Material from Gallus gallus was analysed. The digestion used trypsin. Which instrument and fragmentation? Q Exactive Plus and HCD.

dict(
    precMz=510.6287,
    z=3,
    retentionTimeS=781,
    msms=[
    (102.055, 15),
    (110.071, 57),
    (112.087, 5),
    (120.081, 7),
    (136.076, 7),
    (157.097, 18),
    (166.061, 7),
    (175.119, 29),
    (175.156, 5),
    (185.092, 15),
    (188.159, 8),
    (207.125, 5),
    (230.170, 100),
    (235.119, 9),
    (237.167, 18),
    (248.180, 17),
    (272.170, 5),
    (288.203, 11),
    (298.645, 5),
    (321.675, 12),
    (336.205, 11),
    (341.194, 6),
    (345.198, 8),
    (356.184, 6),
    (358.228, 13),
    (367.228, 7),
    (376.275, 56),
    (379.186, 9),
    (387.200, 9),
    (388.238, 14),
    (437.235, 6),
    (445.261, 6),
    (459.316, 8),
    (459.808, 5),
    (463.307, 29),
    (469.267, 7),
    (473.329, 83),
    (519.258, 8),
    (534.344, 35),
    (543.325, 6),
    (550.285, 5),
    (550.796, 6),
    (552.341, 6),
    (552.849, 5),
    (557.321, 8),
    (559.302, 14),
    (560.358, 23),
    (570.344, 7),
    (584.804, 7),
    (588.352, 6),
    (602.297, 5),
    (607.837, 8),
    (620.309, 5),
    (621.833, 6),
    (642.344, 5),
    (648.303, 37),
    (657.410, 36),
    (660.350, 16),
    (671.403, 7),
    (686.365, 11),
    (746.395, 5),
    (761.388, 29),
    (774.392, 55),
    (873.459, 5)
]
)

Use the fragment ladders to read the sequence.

Precursor neutral mass is 1528.864 Da (m/z 510.6287, charge state 3+).

From a start of water plus a proton (19.018), the y ions read from the C-terminal end:
y1 376.275: +357.257 = K(+229.16)
y2 473.329: +97.054 = P
y3 560.358: +87.029 = S
y4 657.410: +97.052 = P
Beyond the last y ion, up to the whole peptide (MH+): 872.46 = residues left unassigned

In the b series, reading runs from the N-terminus and begins at a proton (1.007):
b1 358.228: +357.221 = Q with the terminal +229.16
b2 445.261: +87.033 = S
b3 559.302: +114.041 = N
b4 660.350: +101.048 = T
b5 774.392: +114.042 = N
b6 873.459: +99.067 = V

Peptide: [+229.1629]-QSNTNVPSPK[+229.1629] | calculated mass: 1528.862 Da.

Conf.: 0.99
Ions assigned:
ion	m/z
intact tag	230.170
y2	473.329
y1	376.275
b5	774.392
y4	657.410
y3	560.358
y2^2	237.167
b4	660.350
b3	559.302
b1	358.228
b2	445.261
y3-17^2	272.170
a5	746.395
b4-18	642.344
b6	873.459
Probable second peptide in the scan: [+229.1629]-DSSELPHASK[+229.1629] (3+, m/z 510.28): y2 463.307, b3 519.258, y3 534.344, b4 648.303, y4 671.403, b5 761.388